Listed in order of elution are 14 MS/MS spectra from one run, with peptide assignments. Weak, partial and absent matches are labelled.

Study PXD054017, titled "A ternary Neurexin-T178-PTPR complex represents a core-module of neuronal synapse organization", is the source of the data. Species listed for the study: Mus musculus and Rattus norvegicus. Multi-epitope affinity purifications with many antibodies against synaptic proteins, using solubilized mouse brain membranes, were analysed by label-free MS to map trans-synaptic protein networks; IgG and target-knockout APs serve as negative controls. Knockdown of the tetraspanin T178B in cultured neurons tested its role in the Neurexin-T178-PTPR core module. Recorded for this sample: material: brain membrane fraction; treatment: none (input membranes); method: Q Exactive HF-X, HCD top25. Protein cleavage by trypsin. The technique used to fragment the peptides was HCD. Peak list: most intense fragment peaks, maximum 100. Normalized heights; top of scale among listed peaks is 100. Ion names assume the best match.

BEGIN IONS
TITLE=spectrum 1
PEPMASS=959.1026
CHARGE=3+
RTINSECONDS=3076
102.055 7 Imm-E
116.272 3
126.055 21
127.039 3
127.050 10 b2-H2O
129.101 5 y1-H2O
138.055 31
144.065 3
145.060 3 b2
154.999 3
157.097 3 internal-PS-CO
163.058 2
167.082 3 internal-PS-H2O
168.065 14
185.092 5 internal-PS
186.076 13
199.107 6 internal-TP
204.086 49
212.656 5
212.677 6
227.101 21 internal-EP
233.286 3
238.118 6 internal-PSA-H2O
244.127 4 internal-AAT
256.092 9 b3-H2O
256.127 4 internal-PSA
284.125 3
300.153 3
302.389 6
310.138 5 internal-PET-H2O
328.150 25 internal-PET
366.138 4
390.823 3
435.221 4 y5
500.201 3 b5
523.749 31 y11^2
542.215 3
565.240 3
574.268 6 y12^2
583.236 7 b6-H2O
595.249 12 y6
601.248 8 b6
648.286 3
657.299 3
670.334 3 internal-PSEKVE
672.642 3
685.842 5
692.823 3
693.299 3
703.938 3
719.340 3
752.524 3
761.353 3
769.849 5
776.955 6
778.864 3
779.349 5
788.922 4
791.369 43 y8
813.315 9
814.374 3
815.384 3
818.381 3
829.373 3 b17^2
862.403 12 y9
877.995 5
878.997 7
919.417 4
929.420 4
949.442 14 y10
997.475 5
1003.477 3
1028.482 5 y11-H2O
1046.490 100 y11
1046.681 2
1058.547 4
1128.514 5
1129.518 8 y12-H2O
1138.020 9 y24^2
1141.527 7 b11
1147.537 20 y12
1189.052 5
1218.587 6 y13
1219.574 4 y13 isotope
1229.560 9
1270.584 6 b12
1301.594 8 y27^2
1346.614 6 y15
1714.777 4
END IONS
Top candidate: GSEPETPSEKVEGSN[+0.9840]GAATPSAPVC[+57.0215]GSGSK - 95%
Molecular formula: C116H187N33O50S; Bonds covered: 15 of 29; Order not shown by the fragments: G1-S2, P4-E5, P7-V11, G13-N15, G16-A17, P23-V24, G26-K30

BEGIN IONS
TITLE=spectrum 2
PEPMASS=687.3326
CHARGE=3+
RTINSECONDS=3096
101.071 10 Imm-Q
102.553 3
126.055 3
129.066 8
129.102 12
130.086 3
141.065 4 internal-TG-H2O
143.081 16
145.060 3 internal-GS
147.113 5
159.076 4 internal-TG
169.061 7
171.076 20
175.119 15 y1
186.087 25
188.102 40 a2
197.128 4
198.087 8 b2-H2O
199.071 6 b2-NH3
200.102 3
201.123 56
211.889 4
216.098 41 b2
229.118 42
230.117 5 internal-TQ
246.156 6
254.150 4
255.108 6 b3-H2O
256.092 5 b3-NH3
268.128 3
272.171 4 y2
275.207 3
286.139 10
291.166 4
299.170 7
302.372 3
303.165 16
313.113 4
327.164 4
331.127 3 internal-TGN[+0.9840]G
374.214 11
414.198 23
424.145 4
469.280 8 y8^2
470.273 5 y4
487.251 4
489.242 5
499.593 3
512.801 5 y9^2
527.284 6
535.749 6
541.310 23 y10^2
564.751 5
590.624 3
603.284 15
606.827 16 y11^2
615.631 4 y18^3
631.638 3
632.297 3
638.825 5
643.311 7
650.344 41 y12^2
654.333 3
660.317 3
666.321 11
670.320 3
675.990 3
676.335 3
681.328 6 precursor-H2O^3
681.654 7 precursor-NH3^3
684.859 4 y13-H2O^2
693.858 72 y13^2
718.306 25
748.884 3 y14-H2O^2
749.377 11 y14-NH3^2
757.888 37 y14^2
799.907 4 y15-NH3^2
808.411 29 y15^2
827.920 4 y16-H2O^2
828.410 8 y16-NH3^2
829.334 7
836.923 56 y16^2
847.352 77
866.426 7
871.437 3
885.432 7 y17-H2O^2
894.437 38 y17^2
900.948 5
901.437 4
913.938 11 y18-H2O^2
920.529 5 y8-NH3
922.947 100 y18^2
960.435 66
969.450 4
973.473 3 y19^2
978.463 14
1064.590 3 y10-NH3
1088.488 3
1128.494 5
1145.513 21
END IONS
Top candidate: NTGN[+0.9840]GTQSSMGSPLTRPTPR - 40%

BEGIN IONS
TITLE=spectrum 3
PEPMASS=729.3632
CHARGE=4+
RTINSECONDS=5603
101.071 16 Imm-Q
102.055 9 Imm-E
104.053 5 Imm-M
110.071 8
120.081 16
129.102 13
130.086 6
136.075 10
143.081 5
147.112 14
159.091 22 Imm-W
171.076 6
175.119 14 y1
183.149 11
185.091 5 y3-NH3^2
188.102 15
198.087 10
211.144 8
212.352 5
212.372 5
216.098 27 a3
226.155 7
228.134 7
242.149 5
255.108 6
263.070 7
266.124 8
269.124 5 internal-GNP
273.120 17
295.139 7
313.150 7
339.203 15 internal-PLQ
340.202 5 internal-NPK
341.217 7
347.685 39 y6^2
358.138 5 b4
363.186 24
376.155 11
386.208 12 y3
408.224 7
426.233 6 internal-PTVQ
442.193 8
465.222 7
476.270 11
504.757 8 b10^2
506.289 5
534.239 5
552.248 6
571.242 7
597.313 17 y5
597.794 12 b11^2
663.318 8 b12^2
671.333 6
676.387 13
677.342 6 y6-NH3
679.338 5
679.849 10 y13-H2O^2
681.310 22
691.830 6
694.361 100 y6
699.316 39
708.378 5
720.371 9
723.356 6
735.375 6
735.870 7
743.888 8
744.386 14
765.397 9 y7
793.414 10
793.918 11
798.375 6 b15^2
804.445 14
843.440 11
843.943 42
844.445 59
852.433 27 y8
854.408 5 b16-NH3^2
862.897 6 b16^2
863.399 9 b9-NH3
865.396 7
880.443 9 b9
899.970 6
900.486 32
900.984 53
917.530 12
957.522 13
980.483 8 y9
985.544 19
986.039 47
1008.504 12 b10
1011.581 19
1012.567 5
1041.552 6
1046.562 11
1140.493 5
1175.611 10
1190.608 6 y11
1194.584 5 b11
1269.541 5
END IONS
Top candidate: AN[+0.9840]GNPKPTVQWMVNGEPLQSAPPNPNR - 90%; ANGN[+0.9840]PKPTVQWMVNGEPLQSAPPNPNR - 5%
Molecular formula: C126H196N38O40S; Bonds covered: 14 of 26; Order not shown by the fragments: A1-N4, P5-V9, V13-G15, P17-L18, P23-N24, P25-N26

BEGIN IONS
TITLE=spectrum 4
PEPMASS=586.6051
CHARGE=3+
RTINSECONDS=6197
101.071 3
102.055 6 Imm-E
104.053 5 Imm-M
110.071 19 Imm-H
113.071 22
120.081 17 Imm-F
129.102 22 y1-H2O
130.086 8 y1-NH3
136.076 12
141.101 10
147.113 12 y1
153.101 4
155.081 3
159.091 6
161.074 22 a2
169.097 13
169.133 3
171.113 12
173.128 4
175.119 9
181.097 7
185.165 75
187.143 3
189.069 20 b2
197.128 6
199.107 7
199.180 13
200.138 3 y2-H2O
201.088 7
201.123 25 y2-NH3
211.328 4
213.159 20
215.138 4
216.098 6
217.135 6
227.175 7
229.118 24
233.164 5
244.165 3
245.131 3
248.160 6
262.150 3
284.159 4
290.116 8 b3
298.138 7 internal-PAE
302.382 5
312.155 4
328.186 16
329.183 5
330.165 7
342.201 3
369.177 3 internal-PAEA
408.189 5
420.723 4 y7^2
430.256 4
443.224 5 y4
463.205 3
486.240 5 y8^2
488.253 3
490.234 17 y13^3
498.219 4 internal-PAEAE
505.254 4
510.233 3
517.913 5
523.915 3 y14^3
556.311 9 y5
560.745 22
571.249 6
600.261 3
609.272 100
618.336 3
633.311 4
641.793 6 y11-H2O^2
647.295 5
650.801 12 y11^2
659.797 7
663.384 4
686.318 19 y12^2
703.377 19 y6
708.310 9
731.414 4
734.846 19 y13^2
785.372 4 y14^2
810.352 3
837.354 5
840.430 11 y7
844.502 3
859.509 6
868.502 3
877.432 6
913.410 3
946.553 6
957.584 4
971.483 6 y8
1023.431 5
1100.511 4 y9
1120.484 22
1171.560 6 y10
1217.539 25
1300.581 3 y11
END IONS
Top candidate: GMTPAEAEMHFLE[-18.0106]NAK - 85%
Molecular formula: C76H116N20O24S2; Bonds covered: 12 of 15; Order not shown by the fragments: G1-M2, E13-A15

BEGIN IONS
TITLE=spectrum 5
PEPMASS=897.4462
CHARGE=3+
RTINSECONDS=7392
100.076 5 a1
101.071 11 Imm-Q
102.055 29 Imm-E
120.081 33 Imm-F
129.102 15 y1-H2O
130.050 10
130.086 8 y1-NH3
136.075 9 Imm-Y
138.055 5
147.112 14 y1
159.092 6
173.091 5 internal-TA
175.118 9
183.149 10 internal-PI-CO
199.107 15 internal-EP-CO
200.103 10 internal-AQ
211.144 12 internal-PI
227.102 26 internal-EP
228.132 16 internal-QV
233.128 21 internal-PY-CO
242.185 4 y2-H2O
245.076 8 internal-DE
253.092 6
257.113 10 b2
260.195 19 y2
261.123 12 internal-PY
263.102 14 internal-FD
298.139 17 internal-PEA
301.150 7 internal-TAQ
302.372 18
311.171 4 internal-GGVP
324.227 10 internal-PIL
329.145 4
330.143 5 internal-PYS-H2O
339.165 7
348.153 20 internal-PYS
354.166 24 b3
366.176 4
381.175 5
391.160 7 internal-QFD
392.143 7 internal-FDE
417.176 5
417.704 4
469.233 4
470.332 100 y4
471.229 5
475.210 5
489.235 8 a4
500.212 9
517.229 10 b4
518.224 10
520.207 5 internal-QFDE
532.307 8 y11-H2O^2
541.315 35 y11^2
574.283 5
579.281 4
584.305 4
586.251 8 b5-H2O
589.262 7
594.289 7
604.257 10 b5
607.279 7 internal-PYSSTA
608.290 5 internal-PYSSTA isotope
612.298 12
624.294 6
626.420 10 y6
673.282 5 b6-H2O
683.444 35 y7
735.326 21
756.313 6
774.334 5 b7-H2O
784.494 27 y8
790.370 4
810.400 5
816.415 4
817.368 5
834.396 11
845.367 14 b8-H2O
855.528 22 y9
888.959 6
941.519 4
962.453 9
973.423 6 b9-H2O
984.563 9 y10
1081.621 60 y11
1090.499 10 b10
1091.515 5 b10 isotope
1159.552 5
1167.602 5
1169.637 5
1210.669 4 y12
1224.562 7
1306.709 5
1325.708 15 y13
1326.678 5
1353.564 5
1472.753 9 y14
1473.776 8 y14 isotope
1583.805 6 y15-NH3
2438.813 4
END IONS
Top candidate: [+27.9949]-VEPYSSTAQVQFDEPEATGGVPILK - 85%
Molecular formula: C120H184N28O42; Bonds covered: 17 of 24; Order not shown by the fragments: V1-E2, S6-V10, G20-V21, P22-I23

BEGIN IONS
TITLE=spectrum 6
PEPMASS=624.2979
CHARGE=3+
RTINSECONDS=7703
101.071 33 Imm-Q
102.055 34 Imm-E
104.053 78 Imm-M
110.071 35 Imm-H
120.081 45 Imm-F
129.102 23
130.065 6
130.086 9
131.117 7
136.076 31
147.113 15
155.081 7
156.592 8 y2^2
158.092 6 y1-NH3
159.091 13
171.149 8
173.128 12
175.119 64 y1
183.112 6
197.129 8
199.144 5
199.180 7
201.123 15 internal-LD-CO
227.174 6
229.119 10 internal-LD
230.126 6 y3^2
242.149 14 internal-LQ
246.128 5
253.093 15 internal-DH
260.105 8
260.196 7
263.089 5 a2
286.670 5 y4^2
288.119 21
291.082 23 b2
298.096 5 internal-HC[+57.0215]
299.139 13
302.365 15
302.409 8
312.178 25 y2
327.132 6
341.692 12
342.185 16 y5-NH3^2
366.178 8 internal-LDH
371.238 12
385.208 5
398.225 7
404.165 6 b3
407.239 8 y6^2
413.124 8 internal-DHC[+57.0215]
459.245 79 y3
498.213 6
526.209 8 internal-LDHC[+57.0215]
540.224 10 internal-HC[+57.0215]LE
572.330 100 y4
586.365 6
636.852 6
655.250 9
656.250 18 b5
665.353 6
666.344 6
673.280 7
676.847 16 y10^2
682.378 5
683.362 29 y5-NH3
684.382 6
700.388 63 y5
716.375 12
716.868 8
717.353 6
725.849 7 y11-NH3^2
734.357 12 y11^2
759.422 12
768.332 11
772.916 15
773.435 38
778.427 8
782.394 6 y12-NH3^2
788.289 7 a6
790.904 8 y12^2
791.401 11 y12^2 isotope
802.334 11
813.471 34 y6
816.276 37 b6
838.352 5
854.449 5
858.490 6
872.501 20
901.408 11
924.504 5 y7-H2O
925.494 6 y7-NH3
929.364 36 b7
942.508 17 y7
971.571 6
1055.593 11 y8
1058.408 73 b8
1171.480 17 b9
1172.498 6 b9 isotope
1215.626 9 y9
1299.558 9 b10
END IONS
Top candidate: [+27.9949]-MMLDHC[+57.0215]LELQLFHR - 80%

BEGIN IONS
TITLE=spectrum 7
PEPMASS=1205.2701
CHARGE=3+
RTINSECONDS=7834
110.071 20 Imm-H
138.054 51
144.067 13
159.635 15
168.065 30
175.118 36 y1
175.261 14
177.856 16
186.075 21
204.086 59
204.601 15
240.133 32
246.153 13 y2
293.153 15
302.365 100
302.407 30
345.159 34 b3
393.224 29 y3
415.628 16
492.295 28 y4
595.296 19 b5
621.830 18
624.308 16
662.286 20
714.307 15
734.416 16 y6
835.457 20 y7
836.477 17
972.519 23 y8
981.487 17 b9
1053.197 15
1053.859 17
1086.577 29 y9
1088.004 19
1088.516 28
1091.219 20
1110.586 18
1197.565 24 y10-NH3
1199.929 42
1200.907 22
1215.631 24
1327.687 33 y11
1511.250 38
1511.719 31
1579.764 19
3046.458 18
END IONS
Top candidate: AC[+71.0371]VIHGTDLKDFTSEQIDEILQNHTEIVFAR - 40%

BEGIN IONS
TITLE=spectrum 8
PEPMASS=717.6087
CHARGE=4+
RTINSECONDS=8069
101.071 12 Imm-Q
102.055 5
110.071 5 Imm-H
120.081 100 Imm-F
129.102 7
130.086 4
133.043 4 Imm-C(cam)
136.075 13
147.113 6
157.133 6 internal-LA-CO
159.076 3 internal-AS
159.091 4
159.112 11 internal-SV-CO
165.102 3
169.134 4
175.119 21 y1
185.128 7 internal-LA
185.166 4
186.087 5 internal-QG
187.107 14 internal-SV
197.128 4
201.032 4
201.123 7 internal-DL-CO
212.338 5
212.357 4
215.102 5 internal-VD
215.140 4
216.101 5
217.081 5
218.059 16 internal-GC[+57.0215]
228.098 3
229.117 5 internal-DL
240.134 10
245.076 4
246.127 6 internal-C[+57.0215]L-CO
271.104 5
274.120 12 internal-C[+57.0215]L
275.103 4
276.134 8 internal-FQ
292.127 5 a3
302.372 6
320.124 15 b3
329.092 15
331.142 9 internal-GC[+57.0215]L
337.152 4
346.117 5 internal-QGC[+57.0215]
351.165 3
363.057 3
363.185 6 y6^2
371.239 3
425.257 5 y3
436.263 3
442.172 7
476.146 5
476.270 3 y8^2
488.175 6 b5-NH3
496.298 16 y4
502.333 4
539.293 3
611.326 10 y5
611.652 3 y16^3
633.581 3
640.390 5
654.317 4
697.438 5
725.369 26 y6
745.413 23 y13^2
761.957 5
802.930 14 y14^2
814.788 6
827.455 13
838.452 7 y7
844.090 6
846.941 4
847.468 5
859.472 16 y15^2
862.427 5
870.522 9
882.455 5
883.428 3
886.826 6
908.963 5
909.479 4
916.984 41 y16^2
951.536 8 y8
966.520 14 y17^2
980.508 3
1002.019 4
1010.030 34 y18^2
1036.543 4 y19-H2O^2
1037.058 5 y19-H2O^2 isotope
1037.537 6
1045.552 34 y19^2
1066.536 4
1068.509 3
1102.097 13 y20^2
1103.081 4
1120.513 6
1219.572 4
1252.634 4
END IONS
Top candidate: DGFQGC[+57.0215]LASVDLN[+0.9840]GRLPDLINDALHR - 90%
Molecular formula: C122H195N37O41S; Bonds covered: 16 of 25; Order not shown by the fragments: D1-F3, Q4-C6, G14-D18, L24-H25

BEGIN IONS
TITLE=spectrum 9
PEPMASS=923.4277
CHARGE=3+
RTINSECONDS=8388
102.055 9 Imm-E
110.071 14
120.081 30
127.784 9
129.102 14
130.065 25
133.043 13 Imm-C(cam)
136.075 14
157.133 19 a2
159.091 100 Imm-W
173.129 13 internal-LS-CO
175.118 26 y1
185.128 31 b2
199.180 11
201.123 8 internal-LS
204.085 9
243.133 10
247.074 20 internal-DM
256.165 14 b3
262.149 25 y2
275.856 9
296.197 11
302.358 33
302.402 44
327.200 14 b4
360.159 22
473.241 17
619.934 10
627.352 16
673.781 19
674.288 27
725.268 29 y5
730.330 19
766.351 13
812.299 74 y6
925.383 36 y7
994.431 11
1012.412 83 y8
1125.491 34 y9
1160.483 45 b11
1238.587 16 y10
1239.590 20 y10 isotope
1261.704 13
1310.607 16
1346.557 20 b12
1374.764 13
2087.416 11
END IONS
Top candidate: LAAATEQDMNDWLALLSLSC[+71.0371]C[+57.0215]ESR - 75%

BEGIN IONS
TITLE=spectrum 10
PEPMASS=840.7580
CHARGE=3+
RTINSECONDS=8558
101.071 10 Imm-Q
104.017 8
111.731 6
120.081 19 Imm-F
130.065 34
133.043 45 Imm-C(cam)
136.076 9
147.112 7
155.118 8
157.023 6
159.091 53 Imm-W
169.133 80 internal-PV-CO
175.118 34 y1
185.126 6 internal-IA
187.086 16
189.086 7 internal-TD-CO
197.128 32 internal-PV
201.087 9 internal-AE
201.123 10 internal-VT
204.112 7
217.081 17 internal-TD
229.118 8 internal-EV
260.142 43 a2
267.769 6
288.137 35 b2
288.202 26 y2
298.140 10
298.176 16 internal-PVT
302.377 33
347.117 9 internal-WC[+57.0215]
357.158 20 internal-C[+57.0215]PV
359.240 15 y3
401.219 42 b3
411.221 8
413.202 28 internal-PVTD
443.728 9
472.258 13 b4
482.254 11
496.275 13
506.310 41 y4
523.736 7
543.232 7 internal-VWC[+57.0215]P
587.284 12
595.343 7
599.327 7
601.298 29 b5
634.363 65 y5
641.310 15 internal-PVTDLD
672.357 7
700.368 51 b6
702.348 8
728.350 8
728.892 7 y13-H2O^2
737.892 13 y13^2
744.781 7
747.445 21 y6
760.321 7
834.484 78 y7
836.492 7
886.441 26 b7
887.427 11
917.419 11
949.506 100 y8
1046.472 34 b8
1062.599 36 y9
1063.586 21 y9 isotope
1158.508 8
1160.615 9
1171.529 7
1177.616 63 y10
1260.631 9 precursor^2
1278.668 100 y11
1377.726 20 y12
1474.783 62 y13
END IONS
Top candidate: C[+71.0371]LIAEVWC[+57.0215]PVTDLDSIQFALR - 75%

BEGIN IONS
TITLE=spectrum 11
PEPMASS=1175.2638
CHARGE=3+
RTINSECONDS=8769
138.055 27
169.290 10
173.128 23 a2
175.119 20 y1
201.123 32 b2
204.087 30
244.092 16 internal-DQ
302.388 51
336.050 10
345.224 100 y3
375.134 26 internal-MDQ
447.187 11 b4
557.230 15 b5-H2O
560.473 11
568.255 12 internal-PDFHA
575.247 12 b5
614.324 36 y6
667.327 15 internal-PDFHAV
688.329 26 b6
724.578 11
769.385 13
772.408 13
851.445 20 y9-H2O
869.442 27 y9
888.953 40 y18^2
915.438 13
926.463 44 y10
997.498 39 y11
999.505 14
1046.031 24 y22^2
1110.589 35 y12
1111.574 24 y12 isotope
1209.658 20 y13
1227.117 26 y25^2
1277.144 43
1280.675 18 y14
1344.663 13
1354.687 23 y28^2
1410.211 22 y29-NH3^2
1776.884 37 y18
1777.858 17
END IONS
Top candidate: SLMDQLQGVVTNFGSGIPDFHAVLAGPGTPGN[+0.9840]GLR - 95%
Molecular formula: C155H243N43O49S; Bonds covered: 17 of 34; Order not shown by the fragments: S1-L2, M3-D4, G8-V10, T11-F13, G14-I17, P18-H21, P27-T29, P30-N32, G33-L34

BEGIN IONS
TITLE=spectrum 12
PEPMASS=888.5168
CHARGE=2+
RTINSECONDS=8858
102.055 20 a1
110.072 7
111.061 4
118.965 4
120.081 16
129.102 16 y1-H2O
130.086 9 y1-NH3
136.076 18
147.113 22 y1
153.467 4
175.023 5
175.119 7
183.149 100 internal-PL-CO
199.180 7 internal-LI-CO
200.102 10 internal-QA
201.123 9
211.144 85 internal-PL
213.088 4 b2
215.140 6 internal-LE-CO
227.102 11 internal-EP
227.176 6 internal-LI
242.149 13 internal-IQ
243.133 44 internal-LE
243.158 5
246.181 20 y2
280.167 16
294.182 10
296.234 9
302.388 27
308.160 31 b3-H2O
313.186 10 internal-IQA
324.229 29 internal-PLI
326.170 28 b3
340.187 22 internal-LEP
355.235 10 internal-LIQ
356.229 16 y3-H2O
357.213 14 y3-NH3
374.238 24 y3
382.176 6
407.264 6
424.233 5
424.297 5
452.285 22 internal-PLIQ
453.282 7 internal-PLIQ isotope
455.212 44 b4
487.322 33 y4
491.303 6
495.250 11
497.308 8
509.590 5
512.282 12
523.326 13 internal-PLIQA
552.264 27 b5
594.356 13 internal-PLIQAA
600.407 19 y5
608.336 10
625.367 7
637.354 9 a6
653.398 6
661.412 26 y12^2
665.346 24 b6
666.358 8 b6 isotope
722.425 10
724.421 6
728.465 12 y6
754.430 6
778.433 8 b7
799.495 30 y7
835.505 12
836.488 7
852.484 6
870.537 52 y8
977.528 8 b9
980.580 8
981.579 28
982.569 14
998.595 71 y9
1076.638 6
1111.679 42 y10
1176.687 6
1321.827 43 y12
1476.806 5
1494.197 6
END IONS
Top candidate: ET[-18.0106]LEPLIQAAQLLQVK - 55%; E[-18.0106]TLEPLIQAAQLLQVK - 30%

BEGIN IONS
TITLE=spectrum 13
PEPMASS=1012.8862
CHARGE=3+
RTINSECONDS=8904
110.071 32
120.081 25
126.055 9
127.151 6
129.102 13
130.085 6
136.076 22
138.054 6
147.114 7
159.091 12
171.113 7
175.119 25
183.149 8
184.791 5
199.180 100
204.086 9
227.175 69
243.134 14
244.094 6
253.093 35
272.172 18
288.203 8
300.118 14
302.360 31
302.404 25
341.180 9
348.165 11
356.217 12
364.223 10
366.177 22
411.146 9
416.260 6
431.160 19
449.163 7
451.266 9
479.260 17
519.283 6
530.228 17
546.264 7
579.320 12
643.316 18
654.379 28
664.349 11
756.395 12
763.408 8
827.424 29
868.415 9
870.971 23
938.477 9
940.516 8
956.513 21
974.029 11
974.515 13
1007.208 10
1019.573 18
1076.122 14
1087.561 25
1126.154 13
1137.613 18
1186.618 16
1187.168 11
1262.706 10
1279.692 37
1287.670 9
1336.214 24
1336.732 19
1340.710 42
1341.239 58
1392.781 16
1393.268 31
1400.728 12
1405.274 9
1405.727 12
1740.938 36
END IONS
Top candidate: none found

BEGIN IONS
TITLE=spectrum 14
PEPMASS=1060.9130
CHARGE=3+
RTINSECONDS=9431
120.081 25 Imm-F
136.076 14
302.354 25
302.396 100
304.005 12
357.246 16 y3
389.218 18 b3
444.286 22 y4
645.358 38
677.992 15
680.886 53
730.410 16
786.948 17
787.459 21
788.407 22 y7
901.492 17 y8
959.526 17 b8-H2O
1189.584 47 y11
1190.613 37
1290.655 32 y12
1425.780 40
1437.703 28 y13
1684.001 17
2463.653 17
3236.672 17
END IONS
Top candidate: FLQFQLTVNVVAVIVAFTGAC[+57.0215]ITQDSPLK picked at isotope +1 - 90%
Molecular formula: C147H235N35O41S; Bonds covered: 8 of 28; Order not shown by the fragments: F1-Q3, F4-A16, G19-C21, T23-D25, P27-K29